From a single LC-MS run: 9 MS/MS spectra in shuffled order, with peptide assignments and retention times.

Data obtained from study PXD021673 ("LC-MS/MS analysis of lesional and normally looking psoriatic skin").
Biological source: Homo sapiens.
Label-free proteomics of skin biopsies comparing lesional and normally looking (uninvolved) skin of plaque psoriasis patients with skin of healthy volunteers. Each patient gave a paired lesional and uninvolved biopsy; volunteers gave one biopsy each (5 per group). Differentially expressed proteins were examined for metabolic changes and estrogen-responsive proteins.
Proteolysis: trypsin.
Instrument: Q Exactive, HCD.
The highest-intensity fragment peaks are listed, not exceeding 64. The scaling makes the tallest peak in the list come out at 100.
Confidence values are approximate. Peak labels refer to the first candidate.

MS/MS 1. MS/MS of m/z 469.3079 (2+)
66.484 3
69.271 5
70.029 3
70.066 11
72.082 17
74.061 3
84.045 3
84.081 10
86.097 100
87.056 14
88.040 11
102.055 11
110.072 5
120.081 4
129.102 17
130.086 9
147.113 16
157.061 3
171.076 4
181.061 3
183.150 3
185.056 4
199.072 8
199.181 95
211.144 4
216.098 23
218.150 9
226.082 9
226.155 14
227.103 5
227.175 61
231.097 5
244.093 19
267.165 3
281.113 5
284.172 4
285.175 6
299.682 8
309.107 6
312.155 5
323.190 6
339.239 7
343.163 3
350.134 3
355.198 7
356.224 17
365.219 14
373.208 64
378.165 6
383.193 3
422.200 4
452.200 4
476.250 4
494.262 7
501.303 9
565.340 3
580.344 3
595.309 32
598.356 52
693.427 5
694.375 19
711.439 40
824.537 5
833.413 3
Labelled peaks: 147.113 y1 +K, 373.208 y3 +PE, 501.303 y4 +K, 598.356 y5 +P, 299.682 y5²⁺, 711.439 y6 +L, 356.224 y6²⁺, 227.175 b2 +LI, 129.102 y1-H2O, 130.086 y1-NH3, 355.198 y3-H2O, 580.344 y5-H2O, 693.427 y6-H2O, 199.181 a2, 183.150 int LP-CO, 211.144 int LP, 226.155 int PK, 227.103 int PE, 339.239 int LPK, 70.066 imm P, 84.045 imm E-H2O, 84.081 imm K-NH3, 86.097 imm L/I, 102.055 imm E
Top candidate: LILPKPEK
Certainty: confident
RT: 36.2 min

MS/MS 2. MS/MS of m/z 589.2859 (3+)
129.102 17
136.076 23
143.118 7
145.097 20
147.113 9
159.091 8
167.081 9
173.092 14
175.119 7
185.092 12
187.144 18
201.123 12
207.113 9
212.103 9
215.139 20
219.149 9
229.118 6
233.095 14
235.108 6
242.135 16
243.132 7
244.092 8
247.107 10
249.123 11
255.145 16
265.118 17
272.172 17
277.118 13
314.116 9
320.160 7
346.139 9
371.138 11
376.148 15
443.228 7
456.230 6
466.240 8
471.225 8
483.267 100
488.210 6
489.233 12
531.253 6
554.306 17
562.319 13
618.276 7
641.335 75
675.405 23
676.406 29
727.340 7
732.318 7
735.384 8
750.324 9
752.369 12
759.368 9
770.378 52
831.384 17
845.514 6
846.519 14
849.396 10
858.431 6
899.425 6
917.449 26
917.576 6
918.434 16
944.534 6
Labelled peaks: 175.119 y1 +R, 272.172 y2 +P, 483.267 y4 +PN, 242.135 y4²⁺, 554.306 y5 +A, 641.335 y6 +S, 770.378 y7 +E, 917.449 y8 +F, 750.324 b6, 849.396 b7 +V, 255.145 y2-NH3, 466.240 y4-NH3, 752.369 y7-H2O, 376.148 b3-H2O, 489.233 b4-H2O, 618.276 b5-H2O, 732.318 b6-H2O, 831.384 b7-H2O, 265.118 a2, 187.144 int TI-CO, 212.103 int PN, 215.139 int TI, 243.132 int IE, 244.092 int EN, 249.123 int FE-CO, 277.118 int FE, 136.076 imm Y
Top candidate: EYTIENVFESAPNPR
Certainty: confident
RT: 62.2 min

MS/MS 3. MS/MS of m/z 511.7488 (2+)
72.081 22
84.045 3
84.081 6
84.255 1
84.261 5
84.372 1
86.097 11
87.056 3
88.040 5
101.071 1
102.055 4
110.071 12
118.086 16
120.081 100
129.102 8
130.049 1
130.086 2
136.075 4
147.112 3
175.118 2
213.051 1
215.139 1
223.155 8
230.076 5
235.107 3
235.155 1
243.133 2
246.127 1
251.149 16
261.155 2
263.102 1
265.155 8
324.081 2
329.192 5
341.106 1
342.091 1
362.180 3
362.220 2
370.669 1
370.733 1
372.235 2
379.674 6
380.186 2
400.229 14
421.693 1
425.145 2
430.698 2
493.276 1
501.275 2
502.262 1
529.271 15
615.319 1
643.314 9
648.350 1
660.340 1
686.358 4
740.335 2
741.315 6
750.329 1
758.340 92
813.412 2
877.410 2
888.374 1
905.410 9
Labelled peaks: 118.086 y1 +V, 265.155 y2 +F, 329.192 b3 +RTA, 400.229 b4 +A, 529.271 b5 +E, 643.314 b6 +N, 758.340 b7 +D, 379.674 b7²⁺, 905.410 b8 +F, 740.335 b7-H2O, 741.315 b7-NH3, 370.669 b7-H2O²⁺, 888.374 b8-NH3, 372.235 a4, 501.275 a5, 615.319 a6, 877.410 a8, 230.076 int ND, 235.107 int DF-CO, 263.102 int DF, 72.081 imm V, 84.045 imm E-H2O, 87.056 imm N, 88.040 imm D, 102.055 imm E, 120.081 imm F
Top candidate: RTAAENDFV
Certainty: confident
RT: 38.6 min

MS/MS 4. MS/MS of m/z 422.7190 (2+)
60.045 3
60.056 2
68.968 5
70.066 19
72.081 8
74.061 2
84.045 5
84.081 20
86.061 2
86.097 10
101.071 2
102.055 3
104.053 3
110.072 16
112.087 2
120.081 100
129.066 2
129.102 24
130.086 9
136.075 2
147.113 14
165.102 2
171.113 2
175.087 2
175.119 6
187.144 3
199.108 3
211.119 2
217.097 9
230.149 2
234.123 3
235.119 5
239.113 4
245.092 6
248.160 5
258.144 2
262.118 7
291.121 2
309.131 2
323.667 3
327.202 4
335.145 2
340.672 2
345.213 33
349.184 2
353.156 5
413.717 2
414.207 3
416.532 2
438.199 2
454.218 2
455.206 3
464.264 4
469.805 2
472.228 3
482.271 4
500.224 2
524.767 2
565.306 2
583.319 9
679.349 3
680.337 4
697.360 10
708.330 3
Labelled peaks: 147.113 y1 +K, 248.160 y2 +T, 345.213 y3 +P, 482.271 y4 +H, 583.319 y5 +T, 697.360 y6 +N, 349.184 y6²⁺, 262.118 b2 +FN, 500.224 b4 +TH, 129.102 y1-H2O, 130.086 y1-NH3, 230.149 y2-H2O, 327.202 y3-H2O, 464.264 y4-H2O, 565.306 y5-H2O, 679.349 y6-H2O, 680.337 y6-NH3, 340.672 y6-NH3²⁺, 245.092 b2-NH3, 234.123 a2, 472.228 a4, 413.717 precursor-H2O²⁺, 414.207 precursor-NH3²⁺, 171.113 int PT-CO, 199.108 int PT, 211.119 int TH-CO, 235.119 int HP, 239.113 int TH, 335.145 int NTH-H2O, 353.156 int NTH, 70.066 imm P, 74.061 imm T, 84.081 imm K-NH3, 110.072 imm H, 120.081 imm F
Top candidate: FNTHPTK
Certainty: confident
RT: 20.7 min

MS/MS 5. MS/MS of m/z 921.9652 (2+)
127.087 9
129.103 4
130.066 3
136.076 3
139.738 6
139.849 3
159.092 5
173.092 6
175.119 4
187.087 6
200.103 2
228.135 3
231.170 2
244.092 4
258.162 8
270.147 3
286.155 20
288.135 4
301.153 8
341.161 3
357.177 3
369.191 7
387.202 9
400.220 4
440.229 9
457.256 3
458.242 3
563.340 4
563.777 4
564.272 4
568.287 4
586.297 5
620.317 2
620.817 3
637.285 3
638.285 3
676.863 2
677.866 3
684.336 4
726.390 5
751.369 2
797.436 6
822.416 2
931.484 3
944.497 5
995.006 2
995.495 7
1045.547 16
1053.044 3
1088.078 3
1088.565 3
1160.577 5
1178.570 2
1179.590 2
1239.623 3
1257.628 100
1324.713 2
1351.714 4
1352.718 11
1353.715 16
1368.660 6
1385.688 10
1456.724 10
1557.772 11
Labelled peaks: 175.119 y1 +R, 726.390 y5, 797.436 y6 +A, 944.497 y7 +F, 1045.547 y8 +T, 1160.577 y9 +D, 1257.628 y10 +P, 1385.688 y11 +Q, 1456.724 y12 +A, 1557.772 y13 +T, 286.155 b2 +VW, 387.202 b3 +T, 458.242 b4 +A, 586.297 b5 +Q, 1239.623 y10-H2O, 620.317 y10-H2O²⁺, 1368.660 y11-NH3, 684.336 y11-H2O²⁺, 369.191 b3-H2O, 440.229 b4-H2O, 568.287 b5-H2O, 258.162 a2, 173.092 int TA, 200.103 int AQ, 288.135 int WT, 301.153 int TAQ, 136.076 imm Y, 159.092 imm W, 620.817 y10-H2O²⁺ iso1
Top candidate: VWTAQPDTFAYFQLR
Certainty: confident
RT: 69.5 min

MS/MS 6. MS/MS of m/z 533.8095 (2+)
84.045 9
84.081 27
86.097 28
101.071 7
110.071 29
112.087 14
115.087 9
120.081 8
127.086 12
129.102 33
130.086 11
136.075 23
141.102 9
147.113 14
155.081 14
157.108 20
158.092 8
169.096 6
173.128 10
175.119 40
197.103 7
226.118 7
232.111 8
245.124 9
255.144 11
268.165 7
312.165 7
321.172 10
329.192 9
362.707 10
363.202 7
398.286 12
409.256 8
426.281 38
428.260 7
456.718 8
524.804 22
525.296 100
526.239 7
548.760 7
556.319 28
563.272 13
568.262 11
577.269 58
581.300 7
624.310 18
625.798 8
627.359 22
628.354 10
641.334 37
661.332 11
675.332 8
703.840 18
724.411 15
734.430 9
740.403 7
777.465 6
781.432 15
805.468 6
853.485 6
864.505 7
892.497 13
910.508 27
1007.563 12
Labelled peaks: 175.119 y1 +R, 641.334 y6, 321.172 y6²⁺, 740.403 y7 +V, 853.485 y8 +L, 910.508 y9 +G, 426.281 b4, 734.430 b7 +PPN, 805.468 b8 +A, 892.497 b9 +S, 157.108 y1-H2O, 158.092 y1-NH3, 245.124 y2-NH3, 624.310 y6-NH3, 312.165 y6-H2O²⁺, 197.103 b2-NH3, 409.256 b4-NH3, 398.286 a4, 864.505 a9, 524.804 precursor-H2O²⁺, 525.296 precursor-NH3²⁺, 86.097 imm L/I, 112.087 imm R-NH3
Top candidate: RGLVPPNASR
Certainty: confident
RT: 27.7 min

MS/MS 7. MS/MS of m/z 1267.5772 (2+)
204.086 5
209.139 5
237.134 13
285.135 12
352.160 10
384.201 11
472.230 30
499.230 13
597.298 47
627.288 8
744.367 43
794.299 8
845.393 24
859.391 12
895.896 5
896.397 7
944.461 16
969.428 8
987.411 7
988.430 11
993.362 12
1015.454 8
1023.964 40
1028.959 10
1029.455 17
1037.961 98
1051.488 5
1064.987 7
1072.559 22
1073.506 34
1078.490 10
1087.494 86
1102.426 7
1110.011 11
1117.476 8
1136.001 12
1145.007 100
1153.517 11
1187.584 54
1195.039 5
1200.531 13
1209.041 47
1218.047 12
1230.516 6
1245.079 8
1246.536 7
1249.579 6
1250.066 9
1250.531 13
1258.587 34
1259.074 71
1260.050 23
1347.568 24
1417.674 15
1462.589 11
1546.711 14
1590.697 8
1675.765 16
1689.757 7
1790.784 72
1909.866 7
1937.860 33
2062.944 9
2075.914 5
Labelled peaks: 597.298 y5, 744.367 y6 +F, 859.391 y7 +D, 988.430 y8 +E, 1117.476 y9 +E, 1347.568 y11 +TE, 1462.589 y12 +D, 1590.697 y13 +K, 1689.757 y14 +V, 1110.011 y18²⁺, 472.230 b3 +WER, 845.393 b6 +PFE, 944.461 b7 +V, 1072.559 b8 +K, 1187.584 b9 +D, 1417.674 b11 +TE, 1546.711 b12 +E, 1675.765 b13 +E, 1790.784 b14 +D, 895.896 b14²⁺, 1937.860 b15 +F, 969.428 b15²⁺, 1037.961 b16²⁺ +H, 1087.494 b17²⁺ +V, 1145.007 b18²⁺ +D, 1209.041 b19²⁺ +Q, 1028.959 b16-H2O²⁺, 1029.455 b16-NH3²⁺, 1078.490 b17-H2O²⁺, 1136.001 b18-H2O²⁺, 1200.531 b19-NH3²⁺, 1909.866 a15, 1259.074 precursor-NH3²⁺, 209.139 int HV-CO, 237.134 int HV, 285.135 int FH, 352.160 int HVD, 384.201 int FHV, 499.230 int DFHV, 896.397 b14²⁺ iso1
Top candidate: WERPFEVKDTEEEDFHVDQV
Certainty: confident
RT: 54.7 min

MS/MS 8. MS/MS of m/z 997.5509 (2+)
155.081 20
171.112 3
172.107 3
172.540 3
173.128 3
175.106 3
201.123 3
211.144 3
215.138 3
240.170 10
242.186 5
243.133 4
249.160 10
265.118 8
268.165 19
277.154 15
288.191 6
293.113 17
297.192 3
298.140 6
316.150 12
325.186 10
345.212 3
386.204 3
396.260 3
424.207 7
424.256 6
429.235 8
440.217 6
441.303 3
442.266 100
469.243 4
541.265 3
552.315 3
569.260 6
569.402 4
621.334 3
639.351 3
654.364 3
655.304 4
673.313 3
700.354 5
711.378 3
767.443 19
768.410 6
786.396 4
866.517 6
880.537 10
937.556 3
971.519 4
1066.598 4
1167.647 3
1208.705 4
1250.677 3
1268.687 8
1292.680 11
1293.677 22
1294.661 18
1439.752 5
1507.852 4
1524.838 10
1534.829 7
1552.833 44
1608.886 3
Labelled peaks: 175.106 y2 +GV, 288.191 y3 +I, 345.212 y4 +G, 442.266 y5 +P, 1208.705 y14, 1507.852 y17 +GEI, 1608.886 y18 +T, 386.204 b5, 673.313 b8 +TGE, 786.396 b9 +I, 971.519 b11 +KG, 1268.687 b14 +PTV, 1439.752 b17 +GGG, 1552.833 b18 +L, 469.243 b6-H2O, 655.304 b8-H2O, 1250.677 b14-H2O, 711.378 b17-H2O²⁺, 1534.829 b18-H2O, 768.410 b18-NH3²⁺, 1524.838 a18, 155.081 int GP, 171.112 int LG, 173.128 int SL-CO, 201.123 int SL, 211.144 int LP, 215.138 int EI-CO, 242.186 int IK, 243.133 int EI, 268.165 int GLP, 325.186 int GGLP, 396.260 int IKGP
Top candidate: GSLGATGEIKGPTVGGGLPGIGV
Certainty: confident
RT: 61.8 min

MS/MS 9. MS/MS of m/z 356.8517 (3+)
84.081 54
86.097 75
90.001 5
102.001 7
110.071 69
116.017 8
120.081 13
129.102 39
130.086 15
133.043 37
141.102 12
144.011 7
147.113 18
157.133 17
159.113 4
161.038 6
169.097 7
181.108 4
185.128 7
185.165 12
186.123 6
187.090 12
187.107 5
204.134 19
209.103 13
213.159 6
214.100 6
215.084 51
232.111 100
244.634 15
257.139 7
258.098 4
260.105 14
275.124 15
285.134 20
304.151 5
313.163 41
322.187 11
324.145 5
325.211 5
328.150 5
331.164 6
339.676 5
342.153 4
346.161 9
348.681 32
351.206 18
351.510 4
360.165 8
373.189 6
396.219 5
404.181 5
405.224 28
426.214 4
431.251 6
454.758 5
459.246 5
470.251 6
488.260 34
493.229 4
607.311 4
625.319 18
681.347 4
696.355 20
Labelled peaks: 147.113 y1 +K, 204.134 y2 +G, 351.206 y3 +F, 488.260 y4 +H, 244.634 y4²⁺, 625.319 y5 +H, 313.163 y5²⁺, 696.355 y6 +A, 348.681 y6²⁺, 405.224 y7²⁺ +L, 454.758 y8²⁺ +V, 260.105 b2 +C[Carbamidomethyl]V, 373.189 b3 +L, 129.102 y1-H2O, 130.086 y1-NH3, 186.123 y2-H2O, 187.107 y2-NH3, 470.251 y4-H2O, 426.214 b4-H2O, 133.043 a1, 232.111 a2, 157.133 int LA-CO, 181.108 int AH-CO, 185.128 int LA, 185.165 int VL-CO, 209.103 int AH, 213.159 int VL, 257.139 int HF-CO, 275.124 int HH, 285.134 int HF, 322.187 int LAH, 342.153 int HFG, 346.161 int AHH, 459.246 int LAHH, 493.229 int AHHF, 84.081 imm K-NH3, 86.097 imm L/I, 110.071 imm H, 120.081 imm F
Top candidate: C[Carbamidomethyl]VLAHHFGK
Certainty: confident
RT: 27.4 min